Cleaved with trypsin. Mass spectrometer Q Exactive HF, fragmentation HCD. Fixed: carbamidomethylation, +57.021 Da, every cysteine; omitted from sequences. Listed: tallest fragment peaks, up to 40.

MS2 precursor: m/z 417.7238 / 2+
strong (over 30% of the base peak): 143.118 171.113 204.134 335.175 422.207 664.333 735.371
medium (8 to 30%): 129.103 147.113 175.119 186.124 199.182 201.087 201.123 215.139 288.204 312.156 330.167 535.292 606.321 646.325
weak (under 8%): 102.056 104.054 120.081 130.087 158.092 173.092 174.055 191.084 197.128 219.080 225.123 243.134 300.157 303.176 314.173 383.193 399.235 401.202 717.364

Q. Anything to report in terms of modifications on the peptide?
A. No, none to report.

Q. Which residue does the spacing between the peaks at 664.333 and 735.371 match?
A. Subtraction gives 71.038, which matches the residue mass of alanine (A) (71.037).

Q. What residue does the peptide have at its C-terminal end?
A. Lysine, K.

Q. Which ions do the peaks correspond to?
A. 147.11: y1 | 204.13: y2 | 335.18: y3 | 422.21: y4 | 535.29: y5 | 664.33: y6 | 735.37: y7 | 171.11: b2 | 300.16: b3 | 129.10: y1-H2O | 130.09: y1-NH3 | 186.12: y2-H2O | 646.33: y6-H2O | 717.36: y7-H2O | 143.12: a2 | 173.09: AE-CO internal | 191.08: SM-CO internal | 201.09: AE internal | 201.12: LS internal | 215.14: EL-CO internal | 219.08: SM internal | 225.12: EL-H2O internal | 243.13: EL internal | 312.16: ELS-H2O internal | 314.17: AEL internal | 330.17: ELS internal | 401.20: AELS internal | 102.06: Imm-E | 104.05: Imm-M

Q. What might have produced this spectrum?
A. {"VAELSMGK": "99%"}

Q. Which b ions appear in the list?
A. b2 and b3.

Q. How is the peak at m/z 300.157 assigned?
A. That's b3 at m/z 300.157, in other words the first 3 residues (VAE), charge 1+.